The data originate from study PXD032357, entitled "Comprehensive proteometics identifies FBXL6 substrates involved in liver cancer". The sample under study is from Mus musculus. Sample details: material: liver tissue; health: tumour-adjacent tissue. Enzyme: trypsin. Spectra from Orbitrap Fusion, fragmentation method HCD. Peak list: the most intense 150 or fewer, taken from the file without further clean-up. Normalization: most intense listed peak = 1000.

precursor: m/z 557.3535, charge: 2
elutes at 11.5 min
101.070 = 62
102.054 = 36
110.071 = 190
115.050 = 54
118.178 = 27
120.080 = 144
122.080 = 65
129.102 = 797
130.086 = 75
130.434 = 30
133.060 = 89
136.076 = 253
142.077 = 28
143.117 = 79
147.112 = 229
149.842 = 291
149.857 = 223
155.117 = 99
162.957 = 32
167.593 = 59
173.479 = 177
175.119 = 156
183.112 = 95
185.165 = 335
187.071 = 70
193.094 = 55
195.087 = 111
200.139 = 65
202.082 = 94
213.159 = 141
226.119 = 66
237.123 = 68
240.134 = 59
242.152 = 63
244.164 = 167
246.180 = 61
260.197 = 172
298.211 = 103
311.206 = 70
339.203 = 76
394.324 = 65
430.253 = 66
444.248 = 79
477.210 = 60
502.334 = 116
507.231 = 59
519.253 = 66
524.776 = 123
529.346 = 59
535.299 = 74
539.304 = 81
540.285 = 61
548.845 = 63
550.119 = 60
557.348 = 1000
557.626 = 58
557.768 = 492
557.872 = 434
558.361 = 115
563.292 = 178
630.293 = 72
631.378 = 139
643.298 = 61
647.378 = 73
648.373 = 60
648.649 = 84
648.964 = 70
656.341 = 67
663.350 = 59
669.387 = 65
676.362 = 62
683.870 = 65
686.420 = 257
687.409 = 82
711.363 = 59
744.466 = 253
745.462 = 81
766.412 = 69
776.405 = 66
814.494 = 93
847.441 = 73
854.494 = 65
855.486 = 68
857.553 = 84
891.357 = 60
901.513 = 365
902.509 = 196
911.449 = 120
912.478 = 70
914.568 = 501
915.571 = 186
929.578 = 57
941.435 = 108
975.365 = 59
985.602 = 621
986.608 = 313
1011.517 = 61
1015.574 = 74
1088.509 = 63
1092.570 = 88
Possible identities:
1. KAGLLEK(gg)LK	99%
Monoisotopic mass: 1112.6917 Da
Error: +0.6 ppm
Backbone bonds with an ion: 8 of 8
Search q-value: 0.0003
Source protein: Arginase-1 (Arg1, Q61176)
Measured neutral mass: 1112.692 Da
Residues whose order the peaks leave open: none
Annotation:
* 102.054 = immonium E
* 129.102 = y(1)-H2O
* 130.086 = y(1)-NH3
* 147.112 = y(1)
* 183.112 = b(2)-NH3
* 200.139 = b(2)
* 240.134 = b(3)-NH3
* 242.152 = internal AGL
* 260.197 = y(2)
* 502.334 = y(3)
* 548.845 = precursor-NH3 2+
* 631.378 = y(4)
* 744.466 = y(5)
* 745.462 = y(5) M+1
* 857.553 = y(6)
* 914.568 = y(7)
* 915.571 = y(7) M+1
* 985.602 = y(8)
* 986.608 = y(8) M+1